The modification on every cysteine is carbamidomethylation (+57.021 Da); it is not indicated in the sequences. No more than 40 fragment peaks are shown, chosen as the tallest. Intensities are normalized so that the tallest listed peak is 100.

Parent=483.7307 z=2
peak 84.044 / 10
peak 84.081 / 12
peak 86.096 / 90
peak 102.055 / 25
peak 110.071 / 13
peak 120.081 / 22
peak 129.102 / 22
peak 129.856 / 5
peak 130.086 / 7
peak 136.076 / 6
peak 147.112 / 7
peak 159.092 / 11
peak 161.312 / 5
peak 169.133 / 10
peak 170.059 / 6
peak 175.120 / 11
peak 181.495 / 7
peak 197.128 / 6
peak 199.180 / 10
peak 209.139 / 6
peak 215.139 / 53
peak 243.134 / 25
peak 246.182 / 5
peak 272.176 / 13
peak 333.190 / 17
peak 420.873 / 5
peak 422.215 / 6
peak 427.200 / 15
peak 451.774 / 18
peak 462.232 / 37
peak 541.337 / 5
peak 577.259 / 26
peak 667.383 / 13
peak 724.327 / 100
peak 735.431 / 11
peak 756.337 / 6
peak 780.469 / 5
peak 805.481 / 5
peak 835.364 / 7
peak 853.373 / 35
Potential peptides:
#1 LEFDEGTR: confident
Mods: none | Molecular formula: C41H63N11O16 | Explained intensity: 66% | Bond coverage: 6 of 7
Explained peaks:
- imm(E-H2O), 84.04
- imm(L/I), 86.10
- imm(E), 102.06
- imm(F), 120.08
- y1, 175.12
- a2, 215.14
- b2, 243.13
- y3, 333.19
- y4, 462.23
- y5, 577.26
- y6, 724.33
- y7-H2O, 835.36
- y7, 853.37

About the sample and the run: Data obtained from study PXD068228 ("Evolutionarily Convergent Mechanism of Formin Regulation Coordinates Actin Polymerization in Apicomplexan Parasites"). The sample is from Toxoplasma gondii ME49. Sample details: strain: ME49; extract: in-gel tryptic digest. For digestion, trypsin was used. Measured on Orbitrap Eclipse.